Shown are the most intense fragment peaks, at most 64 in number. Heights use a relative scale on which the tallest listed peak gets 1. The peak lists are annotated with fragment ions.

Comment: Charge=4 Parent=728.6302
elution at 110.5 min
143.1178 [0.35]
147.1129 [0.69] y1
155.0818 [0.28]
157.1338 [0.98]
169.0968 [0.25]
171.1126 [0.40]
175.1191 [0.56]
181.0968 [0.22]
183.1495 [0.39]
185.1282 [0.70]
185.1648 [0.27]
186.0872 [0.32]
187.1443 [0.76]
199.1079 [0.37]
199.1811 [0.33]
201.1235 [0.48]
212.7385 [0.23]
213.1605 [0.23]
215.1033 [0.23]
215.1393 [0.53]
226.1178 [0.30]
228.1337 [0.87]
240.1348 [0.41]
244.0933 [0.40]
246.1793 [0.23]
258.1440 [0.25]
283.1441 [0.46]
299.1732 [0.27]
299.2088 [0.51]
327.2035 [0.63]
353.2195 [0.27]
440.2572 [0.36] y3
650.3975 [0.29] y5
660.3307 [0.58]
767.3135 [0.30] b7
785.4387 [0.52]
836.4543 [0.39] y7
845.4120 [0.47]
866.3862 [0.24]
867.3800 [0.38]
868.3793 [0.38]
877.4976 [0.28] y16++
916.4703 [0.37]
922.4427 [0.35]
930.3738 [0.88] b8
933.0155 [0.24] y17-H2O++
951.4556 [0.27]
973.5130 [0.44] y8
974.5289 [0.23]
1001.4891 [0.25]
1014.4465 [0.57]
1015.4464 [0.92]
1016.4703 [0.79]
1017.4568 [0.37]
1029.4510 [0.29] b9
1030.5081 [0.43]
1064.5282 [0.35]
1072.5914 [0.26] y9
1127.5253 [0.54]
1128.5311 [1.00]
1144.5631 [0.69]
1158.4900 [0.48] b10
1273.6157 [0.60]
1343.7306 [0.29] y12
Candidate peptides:
1. VM[Oxidation]DHPGNYVEPTIVTGLVHDAPIVH[Carbamidomethyl]K (less likely, 20%)
2. VMDHP[Oxidation]GNYVEPTIVTGLVHDAPIVH[Carbamidomethyl]K (less likely, 15%)
The doubt is over which residue is modified.

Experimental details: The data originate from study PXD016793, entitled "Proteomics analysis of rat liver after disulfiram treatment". Sample from Rattus norvegicus. Experimental condition: strain: Sprague-Dawley; material: liver; treatment: none (standard diet alone); dose: 0 mg/kg body weight; medium: standard diet; time: 12 weeks. Digestion: trypsin. The peptide ions were fragmented by HCD; the mass spectrometer was Q Exactive.